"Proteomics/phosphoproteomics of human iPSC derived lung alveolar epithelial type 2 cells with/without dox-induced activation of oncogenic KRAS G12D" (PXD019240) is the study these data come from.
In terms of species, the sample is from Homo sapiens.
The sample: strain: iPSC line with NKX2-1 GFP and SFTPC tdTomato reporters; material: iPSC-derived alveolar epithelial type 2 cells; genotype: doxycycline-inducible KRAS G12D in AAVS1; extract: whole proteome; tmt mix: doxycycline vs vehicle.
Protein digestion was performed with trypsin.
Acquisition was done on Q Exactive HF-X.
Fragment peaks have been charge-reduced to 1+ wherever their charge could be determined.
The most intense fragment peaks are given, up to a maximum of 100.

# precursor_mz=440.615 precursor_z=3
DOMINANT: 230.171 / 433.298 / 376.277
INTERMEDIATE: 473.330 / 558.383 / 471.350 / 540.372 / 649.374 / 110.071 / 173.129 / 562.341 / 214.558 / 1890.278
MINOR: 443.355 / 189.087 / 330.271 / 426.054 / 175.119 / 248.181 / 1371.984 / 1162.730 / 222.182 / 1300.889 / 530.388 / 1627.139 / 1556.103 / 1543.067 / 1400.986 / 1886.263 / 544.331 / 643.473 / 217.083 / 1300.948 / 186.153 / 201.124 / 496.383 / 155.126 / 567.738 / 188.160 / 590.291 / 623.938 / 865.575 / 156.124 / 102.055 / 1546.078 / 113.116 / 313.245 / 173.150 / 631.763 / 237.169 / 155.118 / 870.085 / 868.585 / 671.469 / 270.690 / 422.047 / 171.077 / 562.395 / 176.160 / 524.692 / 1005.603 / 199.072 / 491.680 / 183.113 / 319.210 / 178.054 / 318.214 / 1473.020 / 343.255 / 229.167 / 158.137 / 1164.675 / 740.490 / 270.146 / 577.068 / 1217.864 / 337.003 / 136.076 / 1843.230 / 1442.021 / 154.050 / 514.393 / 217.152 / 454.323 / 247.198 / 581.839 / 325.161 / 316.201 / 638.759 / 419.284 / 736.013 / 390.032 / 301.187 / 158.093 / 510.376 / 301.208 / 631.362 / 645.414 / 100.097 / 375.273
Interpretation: K[TMT6plex]LSLSEGK[TMT6plex]
Assignment confidence: strong, 90%
Theoretical neutral mass: 1318.8226 Da
Explained intensity: 50%
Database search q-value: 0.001
Explained peaks:
230.171 cleaved tag
433.298 y2
376.277 y1
558.383 b3
471.350 b2
540.372 b3-H2O
649.374 y4
562.341 y3
443.355 a2
330.271 a1
530.388 a3
544.331 y3-H2O
643.473 a4
102.055 Imm-E
671.469 b4
270.690 b3-H2O²⁺
740.490 b5-H2O
217.152 y2²⁺
454.323 b2-NH3
631.362 y4-H2O